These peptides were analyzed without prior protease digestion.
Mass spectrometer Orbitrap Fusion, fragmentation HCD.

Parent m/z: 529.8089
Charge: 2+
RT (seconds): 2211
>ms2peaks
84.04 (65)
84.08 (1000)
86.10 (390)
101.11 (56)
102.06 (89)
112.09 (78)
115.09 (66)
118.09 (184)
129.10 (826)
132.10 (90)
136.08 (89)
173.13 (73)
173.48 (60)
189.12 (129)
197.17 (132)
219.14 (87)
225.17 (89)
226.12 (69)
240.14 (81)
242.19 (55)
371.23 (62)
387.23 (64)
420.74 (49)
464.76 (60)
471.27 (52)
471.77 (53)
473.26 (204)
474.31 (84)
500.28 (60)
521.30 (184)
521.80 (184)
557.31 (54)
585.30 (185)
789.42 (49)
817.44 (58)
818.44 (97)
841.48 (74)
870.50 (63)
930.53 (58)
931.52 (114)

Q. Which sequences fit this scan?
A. KIEKELEAV [99%]

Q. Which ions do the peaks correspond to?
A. 84.08 (K-NH3 immonium), 86.10 (L/I immonium), 521.80 (p-NH3++ iso1), 118.09 (y_1), 521.30 (p-NH3++), 189.12 (y_2), 102.06 (E immonium), 84.04 (E-H2O immonium), 870.50 (b_7), 371.23 (b_3), 500.28 (internal IEKE), 817.44 (y_7), 930.53 (y_8), 101.11 (a_1), 242.19 (b_2), 471.77 (b_8++ iso1), 471.27 (b_8++)

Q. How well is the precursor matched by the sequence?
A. Error +1.2 ppm vs. calculated m/z 529.8082.